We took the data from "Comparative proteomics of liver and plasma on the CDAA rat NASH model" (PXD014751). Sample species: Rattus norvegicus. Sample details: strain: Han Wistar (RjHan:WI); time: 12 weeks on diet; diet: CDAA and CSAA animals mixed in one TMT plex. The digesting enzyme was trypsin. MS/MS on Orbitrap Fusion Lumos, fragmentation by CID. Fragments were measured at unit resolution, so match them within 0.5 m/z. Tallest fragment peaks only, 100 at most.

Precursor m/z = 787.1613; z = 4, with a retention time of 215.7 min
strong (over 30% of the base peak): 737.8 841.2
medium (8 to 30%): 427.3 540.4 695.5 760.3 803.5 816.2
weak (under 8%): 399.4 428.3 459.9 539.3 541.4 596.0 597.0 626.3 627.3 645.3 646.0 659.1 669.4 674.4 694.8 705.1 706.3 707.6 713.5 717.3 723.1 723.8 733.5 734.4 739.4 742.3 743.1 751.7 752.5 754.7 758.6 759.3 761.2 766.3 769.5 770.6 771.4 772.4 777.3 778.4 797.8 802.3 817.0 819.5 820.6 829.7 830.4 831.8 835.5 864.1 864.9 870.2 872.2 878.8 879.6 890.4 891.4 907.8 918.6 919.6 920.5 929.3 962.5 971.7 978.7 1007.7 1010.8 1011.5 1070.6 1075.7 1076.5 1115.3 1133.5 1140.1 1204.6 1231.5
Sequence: (+229.16)-YAELLVSQGVVNQPEYEEEISK(+229.16)Y, 90%
PTMs: a TMT 6/10/11-plex tag on the N-terminus and a TMT 6/10/11-plex tag on K22 | Elemental formula: C137[13C]8H223N29[15N]2O46 | Calculated mass: 3144.6273 Da | Error: -3.5 ppm | Matched intensity: 9% | Bonds covered: 7 of 22 | Peptide ends: one end was not made by the enzyme | Stretches of unproven order: Y1-L5, S7-V11, N12-Q13, P14-E19, K22-Y23
Assigned peaks:
539.3 y_2
626.3 y_3
739.4 y_4
879.6 y_12^2
819.5 b_5
918.6 b_6
816.2 b_13^2
627.3 y_3 iso1
919.6 b_6 iso1